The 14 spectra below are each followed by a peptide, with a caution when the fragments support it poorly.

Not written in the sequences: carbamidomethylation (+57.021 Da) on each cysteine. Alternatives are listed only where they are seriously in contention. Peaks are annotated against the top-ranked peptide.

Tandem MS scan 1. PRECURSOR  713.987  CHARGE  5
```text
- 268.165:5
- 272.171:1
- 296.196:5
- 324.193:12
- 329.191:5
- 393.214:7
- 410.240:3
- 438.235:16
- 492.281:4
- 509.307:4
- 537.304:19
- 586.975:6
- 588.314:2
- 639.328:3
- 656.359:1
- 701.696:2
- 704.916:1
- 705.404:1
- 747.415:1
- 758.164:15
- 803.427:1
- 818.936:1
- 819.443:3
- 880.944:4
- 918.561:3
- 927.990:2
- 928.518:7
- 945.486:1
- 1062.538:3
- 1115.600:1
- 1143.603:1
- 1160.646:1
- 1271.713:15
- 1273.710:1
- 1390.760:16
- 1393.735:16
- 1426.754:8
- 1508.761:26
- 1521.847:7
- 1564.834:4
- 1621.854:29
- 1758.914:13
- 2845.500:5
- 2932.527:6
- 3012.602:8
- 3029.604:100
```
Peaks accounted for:
- y3 +PGR, 329.191
- y7, 656.359
- y8 +F, 803.427
- y11 +TSA, 1062.538
- y12 2+ +L, 588.314
- y14 +FA, 1393.735
- y15 +D, 1508.761
- y16 +I, 1621.854
- y17 +H, 1758.914
- y17 3+, 586.975
- y26, 2845.500
- y27 +S, 2932.527
- y28 +P, 3029.604
- y29 2+ +V, 1564.834
- b3 +[-17.0265]-QIV, 324.193
- b4 +N, 438.235
- b5 +V, 537.304
- b20 2+, 1160.646
- y7-NH3, 639.328
- y28-NH3, 3012.602
- a3, 296.196
- a4, 410.240
- a5, 509.307
Rank 1: [-17.0265]-QIVNVPSFIVRLDSQKHIDFALTSAFGGGRPGR
How sure: strong
Intensity explained: 73% | Species: Verticillium dahliae | Neutral mass: 3564.899 Da

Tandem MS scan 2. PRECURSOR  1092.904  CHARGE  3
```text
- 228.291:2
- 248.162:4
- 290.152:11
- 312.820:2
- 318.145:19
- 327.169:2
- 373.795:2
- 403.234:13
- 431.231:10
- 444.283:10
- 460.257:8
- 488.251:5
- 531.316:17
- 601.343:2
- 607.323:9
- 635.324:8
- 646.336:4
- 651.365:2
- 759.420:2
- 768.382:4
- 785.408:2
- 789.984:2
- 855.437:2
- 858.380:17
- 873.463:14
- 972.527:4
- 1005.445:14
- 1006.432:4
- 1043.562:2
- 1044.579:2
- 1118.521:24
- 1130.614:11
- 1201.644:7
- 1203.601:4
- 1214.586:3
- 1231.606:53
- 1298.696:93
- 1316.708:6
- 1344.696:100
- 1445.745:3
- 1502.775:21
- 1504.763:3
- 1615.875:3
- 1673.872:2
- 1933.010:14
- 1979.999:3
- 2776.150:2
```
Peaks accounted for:
- y2 +TK, 248.162
- y4 +PV, 444.283
- y5 +S, 531.316
- y6 +D, 646.336
- y7 +L, 759.420
- y8 +N, 873.463
- y9 +V, 972.527
- y10 +A, 1043.562
- y11 +S, 1130.614
- y12 +A, 1201.644
- y13 +P, 1298.696
- y14 +F, 1445.745
- y15 +G, 1502.775
- y16 +I, 1615.875
- y19 +PGY, 1933.010
- b8, 858.380
- b9 +F, 1005.445
- b10 +L, 1118.521
- b11 +L, 1231.606
- b12 +L, 1344.696
- y28-NH3 2+, 1504.763
- b11-NH3, 1214.586
- a12, 1316.708
- PGY internal, 318.145
- PASA internal, 327.169
- LPGY internal, 431.231
- PGYIG internal, 488.251
- PGYIGF internal, 635.324
Rank 1: HGGLTYNDFLLLPGYIGFPASAVNLDSPVTK
How sure: very strong
Intensity explained: 86% | Species: Verticillium dahliae | Neutral mass: 3275.690 Da

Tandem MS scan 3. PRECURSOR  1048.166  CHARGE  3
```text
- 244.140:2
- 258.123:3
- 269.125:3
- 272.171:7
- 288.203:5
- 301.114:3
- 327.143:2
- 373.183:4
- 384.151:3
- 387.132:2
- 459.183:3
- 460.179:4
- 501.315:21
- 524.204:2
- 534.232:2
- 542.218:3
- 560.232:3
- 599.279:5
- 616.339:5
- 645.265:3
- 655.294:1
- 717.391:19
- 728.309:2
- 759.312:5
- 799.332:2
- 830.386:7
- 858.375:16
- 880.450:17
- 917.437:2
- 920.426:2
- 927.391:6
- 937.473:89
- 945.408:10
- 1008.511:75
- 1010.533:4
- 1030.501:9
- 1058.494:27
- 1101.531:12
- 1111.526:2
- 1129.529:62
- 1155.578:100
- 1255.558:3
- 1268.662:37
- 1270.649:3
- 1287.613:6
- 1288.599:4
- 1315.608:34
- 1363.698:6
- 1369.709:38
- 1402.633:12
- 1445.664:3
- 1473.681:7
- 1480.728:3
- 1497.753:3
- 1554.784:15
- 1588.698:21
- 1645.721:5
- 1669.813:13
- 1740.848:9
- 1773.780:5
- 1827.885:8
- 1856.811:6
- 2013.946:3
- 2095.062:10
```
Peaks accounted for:
- y2 +IR, 288.203
- y4 +NV, 501.315
- y5 +D, 616.339
- y6 +T, 717.391
- y7 +Y, 880.450
- y8 +G, 937.473
- y9 +A, 1008.511
- y10 +F, 1155.578
- y11 +L, 1268.662
- y12 +T, 1369.709
- y13 +Q, 1497.753
- y14 +G, 1554.784
- y15 +D, 1669.813
- y16 +A, 1740.848
- y17 +S, 1827.885
- y18 +W, 2013.946
- b2 +SR, 244.140
- b3 +E, 373.183
- b5 +PE, 599.279
- b6 +C, 759.312
- b7 +V, 858.375
- b8 +S, 945.408
- b9 +L, 1058.494
- b10 +A, 1129.529
- b11 +W, 1315.608
- b12 +S, 1402.633
- b13 +A, 1473.681
- b14 +D, 1588.698
- b15 +G, 1645.721
- b16 +Q, 1773.780
- y13-NH3, 1480.728
- b8-H2O, 927.391
- b10-H2O, 1111.526
- b17-H2O, 1856.811
- b23-NH3 2+, 1255.558
- a7, 830.386
- a9, 1030.501
- a10, 1101.531
- a11, 1287.613
- AW internal, 258.123
- DGQ internal, 301.114
- PEC internal, 387.132
- WSAD internal, 460.179
Rank 1: SREPECVSLAWSADGQTLFAGYTDNVIR
How sure: very strong
Intensity explained: 92% | Species: Verticillium dahliae | Neutral mass: 3141.476 Da

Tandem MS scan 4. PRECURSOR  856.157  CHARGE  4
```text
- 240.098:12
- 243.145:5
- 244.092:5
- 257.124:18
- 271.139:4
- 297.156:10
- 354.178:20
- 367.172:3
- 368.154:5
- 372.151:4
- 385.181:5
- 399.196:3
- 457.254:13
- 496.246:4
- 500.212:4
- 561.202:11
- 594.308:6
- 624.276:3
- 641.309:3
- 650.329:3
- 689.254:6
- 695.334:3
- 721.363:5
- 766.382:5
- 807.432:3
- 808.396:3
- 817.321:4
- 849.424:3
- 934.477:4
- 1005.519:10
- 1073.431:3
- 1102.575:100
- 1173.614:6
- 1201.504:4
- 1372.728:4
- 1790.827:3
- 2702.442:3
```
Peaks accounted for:
- y5, 457.254
- y6 +H, 594.308
- y9 +GGV, 807.432
- y11 +PT, 1005.519
- y12 +P, 1102.575
- y13 +A, 1173.614
- y15 +AQ, 1372.728
- y20 2+, 934.477
- b4, 561.202
- b5 +Q, 689.254
- b6 +Q, 817.321
- b8 +QQ, 1073.431
- b9 +Q, 1201.504
- DQ internal, 244.092
- QQ internal, 257.124
- AQA internal, 271.139
- QPA internal, 297.156
- QQP internal, 354.178
- DQQ internal, 372.151
- QQQ internal, 385.181
- AQAQ internal, 399.196
- DQQQ internal, 500.212
- PQQPAQ internal, 650.329
Rank 1: [+42.0106]-M[+15.9949]DQQQQQQQPQQPAQAQAQAPPTGGVHGPAGR
How sure: strong
Intensity explained: 81% | Neutral mass: 3420.599 Da

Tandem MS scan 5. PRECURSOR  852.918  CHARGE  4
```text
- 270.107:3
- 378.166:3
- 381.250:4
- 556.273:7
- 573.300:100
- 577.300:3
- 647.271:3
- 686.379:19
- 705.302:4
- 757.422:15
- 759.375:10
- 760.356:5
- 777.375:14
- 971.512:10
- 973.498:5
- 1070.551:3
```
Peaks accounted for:
- y5, 573.300
- y6 +I, 686.379
- y7 +A, 757.422
- y9 +DV, 971.512
- b7, 777.375
- b9 +PV, 973.498
- y5-NH3, 556.273
- b3-H2O, 270.107
- b6-NH3, 647.271
- b7-H2O, 759.375
- b7-NH3, 760.356
- YVD internal, 378.166
- PVIA internal, 381.250
Rank 1: EASYVNIPVIALCDTDSPTEYVDVAIPTNNK
How sure: weak
Neutral mass: 3407.643 Da

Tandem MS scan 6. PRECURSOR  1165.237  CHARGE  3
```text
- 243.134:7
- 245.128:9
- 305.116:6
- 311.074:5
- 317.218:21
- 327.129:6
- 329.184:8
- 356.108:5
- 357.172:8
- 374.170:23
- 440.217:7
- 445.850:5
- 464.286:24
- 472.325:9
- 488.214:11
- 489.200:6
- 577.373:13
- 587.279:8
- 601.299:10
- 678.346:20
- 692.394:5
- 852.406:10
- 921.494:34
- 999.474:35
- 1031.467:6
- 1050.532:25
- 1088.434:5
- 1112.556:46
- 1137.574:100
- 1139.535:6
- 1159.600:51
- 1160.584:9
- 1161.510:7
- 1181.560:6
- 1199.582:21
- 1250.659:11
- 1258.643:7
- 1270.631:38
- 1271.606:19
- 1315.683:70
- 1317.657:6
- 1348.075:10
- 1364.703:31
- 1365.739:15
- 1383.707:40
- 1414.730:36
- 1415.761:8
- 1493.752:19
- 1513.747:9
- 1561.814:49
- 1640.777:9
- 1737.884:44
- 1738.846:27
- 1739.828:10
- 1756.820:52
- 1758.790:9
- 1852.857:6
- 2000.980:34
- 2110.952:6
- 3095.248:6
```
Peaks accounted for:
- y3 +VAK, 317.218
- y4 +F, 464.286
- y5 +L, 577.373
- y6 +D, 692.394
- y8 +TQ, 921.494
- y9 +E, 1050.532
- y10 +S, 1137.574
- y11 +L, 1250.659
- y12 +N, 1364.703
- y13 +E, 1493.752
- y15 +PF, 1737.884
- y18 +EED, 2110.952
- b6, 678.346
- b8 +SS, 852.406
- b9 +F, 999.474
- b10 +L, 1112.556
- b11 +S, 1199.582
- b12 +A, 1270.631
- b13 +I, 1383.707
- b16 +EED, 1756.820
- b18 +PF, 2000.980
- y20-NH3 2+, 1139.535
- y27-H2O 2+, 1513.747
- b11-H2O, 1181.560
- b16-NH3, 1739.828
- IE internal, 243.134
- PF internal, 245.128
- PFE internal, 374.170
- PFEN internal, 488.214
- EDPF internal, 489.200
- PFENL internal, 601.299
Rank 1: KAYSLDSSFLSAIEEDPFENLSETQDLFVAK
How sure: very strong
Intensity explained: 63% | Neutral mass: 3492.689 Da

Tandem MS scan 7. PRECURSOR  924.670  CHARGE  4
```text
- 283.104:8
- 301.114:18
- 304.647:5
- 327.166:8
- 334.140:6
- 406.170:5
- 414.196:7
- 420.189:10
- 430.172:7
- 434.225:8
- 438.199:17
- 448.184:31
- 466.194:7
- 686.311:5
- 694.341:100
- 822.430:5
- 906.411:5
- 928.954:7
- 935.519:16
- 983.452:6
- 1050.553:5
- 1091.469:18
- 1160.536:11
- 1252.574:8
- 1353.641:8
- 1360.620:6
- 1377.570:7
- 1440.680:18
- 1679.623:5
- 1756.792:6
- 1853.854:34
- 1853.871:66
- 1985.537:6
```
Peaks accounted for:
- y4, 434.225
- y6 +PY, 694.341
- y7 +K, 822.430
- y8 +L, 935.519
- y9 +D, 1050.553
- y12 +TSD, 1353.641
- y13 +S, 1440.680
- y17, 1756.792
- y18 +P, 1853.871
- b5, 466.194
- b4-H2O, 301.114
- b5-H2O, 448.184
- a5, 438.199
- PTQ internal, 327.166
- GQGY internal, 406.170
- PTQS internal, 414.196
Rank 1: SGSSFPTQSSGQGYNASAQPSTGASTSDDLKPYGETK
How sure: strong
Intensity explained: 68% | Neutral mass: 3694.651 Da

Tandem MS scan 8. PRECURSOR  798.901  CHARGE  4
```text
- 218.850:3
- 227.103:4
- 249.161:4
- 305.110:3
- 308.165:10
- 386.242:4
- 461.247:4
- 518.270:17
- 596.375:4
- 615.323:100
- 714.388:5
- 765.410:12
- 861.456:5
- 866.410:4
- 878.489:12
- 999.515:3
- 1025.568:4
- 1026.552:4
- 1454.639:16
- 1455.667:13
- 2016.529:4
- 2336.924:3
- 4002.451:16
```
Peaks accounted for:
- y5, 461.247
- y6 +G, 518.270
- y7 +P, 615.323
- y7 2+, 308.165
- y8 +V, 714.388
- y9 +F, 861.456
- b13, 1454.639
Rank 1: WSESVNPTHTLSDPPKDLDVLFVPGGAGTR
How sure: weak
Neutral mass: 3191.575 Da

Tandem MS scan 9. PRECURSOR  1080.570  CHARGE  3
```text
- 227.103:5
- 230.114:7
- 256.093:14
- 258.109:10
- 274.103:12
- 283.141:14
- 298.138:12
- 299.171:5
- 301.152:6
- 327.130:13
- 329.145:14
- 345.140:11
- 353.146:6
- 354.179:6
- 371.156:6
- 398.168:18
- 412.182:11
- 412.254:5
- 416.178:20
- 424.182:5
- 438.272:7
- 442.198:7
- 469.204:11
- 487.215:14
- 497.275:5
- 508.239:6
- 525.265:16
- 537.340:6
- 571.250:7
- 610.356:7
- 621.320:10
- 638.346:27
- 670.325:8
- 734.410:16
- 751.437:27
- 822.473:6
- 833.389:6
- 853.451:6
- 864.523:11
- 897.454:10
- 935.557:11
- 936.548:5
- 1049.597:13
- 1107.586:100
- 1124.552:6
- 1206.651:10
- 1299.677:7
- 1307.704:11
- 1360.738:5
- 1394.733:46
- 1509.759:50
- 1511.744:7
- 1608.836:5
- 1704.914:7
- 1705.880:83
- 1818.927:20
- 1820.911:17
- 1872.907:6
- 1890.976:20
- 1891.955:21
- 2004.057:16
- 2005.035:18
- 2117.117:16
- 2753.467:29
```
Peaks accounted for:
- y3 +YKK, 438.272
- y4 +V, 537.340
- y7 +CAE, 897.454
- y9 +PI, 1107.586
- y10 +V, 1206.651
- y11 +T, 1307.704
- y12 +S, 1394.733
- y15 +PVN, 1704.914
- y16 +N, 1818.927
- y25, 2753.467
- b4, 329.145
- b5 +S, 416.178
- b6 +A, 487.215
- b12, 1124.552
- b5-H2O, 398.168
- b6-H2O, 469.204
- a4, 301.152
- ADS-H2O internal, 256.093
- AAD internal, 258.109
- ADS internal, 274.103
- ANP internal, 283.141
- APE internal, 298.138
- ANL internal, 299.171
- AADS internal, 345.140
- DSAP internal, 371.156
- PEAN internal, 412.182
- ANLL internal, 412.254
- PEANL internal, 525.265
- PEANLL internal, 638.346
- PICAEV internal, 670.325
Rank 1: AAADSAPEANLLIIANPVNSTVPICAEVYKK
How sure: strong
Intensity explained: 52% | Species: Verticillium dahliae | Neutral mass: 3238.688 Da

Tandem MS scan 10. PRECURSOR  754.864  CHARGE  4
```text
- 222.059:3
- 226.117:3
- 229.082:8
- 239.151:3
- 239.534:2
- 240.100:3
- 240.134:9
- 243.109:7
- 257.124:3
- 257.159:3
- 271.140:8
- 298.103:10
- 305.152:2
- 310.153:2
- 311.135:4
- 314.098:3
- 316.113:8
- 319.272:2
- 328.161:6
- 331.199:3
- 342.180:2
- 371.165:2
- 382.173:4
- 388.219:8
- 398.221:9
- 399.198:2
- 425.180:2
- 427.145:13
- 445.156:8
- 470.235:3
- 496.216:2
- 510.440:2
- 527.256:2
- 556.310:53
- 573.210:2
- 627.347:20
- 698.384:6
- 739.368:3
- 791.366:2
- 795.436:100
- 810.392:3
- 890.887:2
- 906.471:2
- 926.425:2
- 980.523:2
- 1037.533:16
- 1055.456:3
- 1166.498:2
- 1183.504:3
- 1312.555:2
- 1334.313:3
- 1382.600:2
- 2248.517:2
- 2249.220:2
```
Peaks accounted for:
- y3 +PSK, 331.199
- y4 +G, 388.219
- y6 +PA, 556.310
- y7 +A, 627.347
- y8 +A, 698.384
- y9 +P, 795.436
- y9 2+, 398.221
- y11 +GQ, 980.523
- y12 +G, 1037.533
- b2 +[+42.0106]-AD, 229.082
- b3 +S, 316.113
- b4 +E, 445.156
- b5 +Q, 573.210
- b8 +KPQ, 926.425
- b9 +E, 1055.456
- b10 +Q, 1183.504
- b12 +QA, 1382.600
- b14 2+ +QA, 791.366
- y10-NH3, 906.471
- b3-H2O, 298.103
- b4-H2O, 427.145
- b10-NH3, 1166.498
- PQ internal, 226.117
- PAA internal, 240.134
- QGG internal, 243.109
- QQ internal, 257.124
- QK internal, 257.159
- AQA internal, 271.140
- QQA internal, 328.161
- AQAA internal, 342.180
- QGGQ internal, 371.165
- QAQA internal, 399.198
Rank 1: [+42.0106]-ADSEQKPQEQQAQAQAAQGGQPAAPAGPSK
How sure: very strong
Intensity explained: 86% | Species: Verticillium dahliae | Neutral mass: 3015.427 Da

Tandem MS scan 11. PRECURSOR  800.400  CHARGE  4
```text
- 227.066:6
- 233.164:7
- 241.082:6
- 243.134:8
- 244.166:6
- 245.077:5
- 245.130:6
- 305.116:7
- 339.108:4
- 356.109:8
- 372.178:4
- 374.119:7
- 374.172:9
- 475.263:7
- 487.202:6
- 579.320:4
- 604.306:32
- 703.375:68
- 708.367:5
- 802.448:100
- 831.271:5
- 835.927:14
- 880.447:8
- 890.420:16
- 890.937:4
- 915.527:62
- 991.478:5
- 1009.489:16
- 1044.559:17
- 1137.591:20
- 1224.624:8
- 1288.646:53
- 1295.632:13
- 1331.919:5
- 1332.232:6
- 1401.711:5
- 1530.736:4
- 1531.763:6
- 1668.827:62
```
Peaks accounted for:
- y4, 579.320
- y5 +E, 708.367
- y7 +TA, 880.447
- y8 +E, 1009.489
- y9 +K, 1137.591
- y10 +S, 1224.624
- y14, 1668.827
- b4, 475.263
- b5 +E, 604.306
- b6 +V, 703.375
- b7 +V, 802.448
- b8 +I, 915.527
- b9 +E, 1044.559
- b11 +ED, 1288.646
- b12 +L, 1401.711
- y8-H2O, 991.478
- y15-H2O 2+, 890.420
- y15-NH3 2+, 890.937
- ED-H2O internal, 227.066
- IE internal, 243.134
- ED internal, 245.077
- PF internal, 245.130
- EED-H2O internal, 356.109
- IEE internal, 372.178
- EED internal, 374.119
- EPF internal, 374.172
- IEED internal, 487.202
Rank 1: [-17.0265]-QLLHEVVIEEDLEPFEASKETAEEFKR
How sure: very strong
Intensity explained: 87% | Neutral mass: 3197.571 Da

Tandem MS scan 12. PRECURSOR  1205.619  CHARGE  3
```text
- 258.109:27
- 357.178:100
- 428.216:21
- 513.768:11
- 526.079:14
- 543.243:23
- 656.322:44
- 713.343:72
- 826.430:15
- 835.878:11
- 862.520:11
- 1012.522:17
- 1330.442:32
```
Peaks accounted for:
- y9, 1012.522
- b3 +[+42.0106]-SGA, 258.109
- b4 +V, 357.178
- b5 +A, 428.216
- b6 +D, 543.243
- b7 +L, 656.322
- b8 +G, 713.343
- b9 +L, 826.430
Rank 1: [+42.0106]-SGAVADLGLVGLAVMGQNIILNMADHGYTIAAFNR
How sure: weak
Neutral mass: 3613.835 Da

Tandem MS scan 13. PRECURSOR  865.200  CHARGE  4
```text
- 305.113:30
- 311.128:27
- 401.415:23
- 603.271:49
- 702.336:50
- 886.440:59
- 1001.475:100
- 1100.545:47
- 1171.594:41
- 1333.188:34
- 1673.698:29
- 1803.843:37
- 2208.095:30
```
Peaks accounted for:
- y5, 603.271
- y6 +V, 702.336
- y8 +AI, 886.440
- y9 +D, 1001.475
- y10 +V, 1100.545
- y11 +A, 1171.594
Rank 1: IVAHSFEIIHLMTDQNPIQVAVDAIVNCGPR
How sure: weak
Neutral mass: 3456.771 Da

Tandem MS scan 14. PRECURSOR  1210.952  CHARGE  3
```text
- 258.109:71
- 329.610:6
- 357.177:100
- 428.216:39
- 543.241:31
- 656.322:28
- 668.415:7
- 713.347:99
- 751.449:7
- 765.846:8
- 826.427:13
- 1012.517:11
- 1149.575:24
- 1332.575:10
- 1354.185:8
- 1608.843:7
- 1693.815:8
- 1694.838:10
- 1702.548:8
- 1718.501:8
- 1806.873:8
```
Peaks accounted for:
- y9, 1012.517
- y10 +H, 1149.575
- y15, 1693.815
- y16 +I, 1806.873
- b3 +[+42.0106]-SGA, 258.109
- b4 +V, 357.177
- b5 +A, 428.216
- b6 +D, 543.241
- b7 +L, 656.322
- b8 +G, 713.347
- b9 +L, 826.427
- b18-NH3, 1694.838
Rank 1: [+42.0106]-SGAVADLGLVGLAVM[+15.9949]GQNIILNMADHGYTIAAFNR
How sure: moderate
Also possible: [+42.0106]-SGAVADLGLVGLAVMGQNIILNM[+15.9949]ADHGYTIAAFNR [very weak]
Localization is not certain.
Species: Verticillium dahliae | Neutral mass: 3629.834 Da

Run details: In terms of species, the sample is from Verticillium dahliae JR2. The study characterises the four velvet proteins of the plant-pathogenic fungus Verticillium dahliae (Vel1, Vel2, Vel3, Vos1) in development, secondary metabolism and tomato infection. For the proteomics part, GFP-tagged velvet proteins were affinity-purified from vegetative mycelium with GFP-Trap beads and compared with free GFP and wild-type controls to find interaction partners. Recorded for this sample: strain: JR2; material: mycelium; medium: potato dextrose medium; time: 72 h growth; extract: GFP-Trap affinity pull-down. Digestion was done with trypsin. Instrument for these spectra: Q Exactive HF. The peak lists were processed by MaxQuant, which moves fragments of known charge to their 1+ m/z.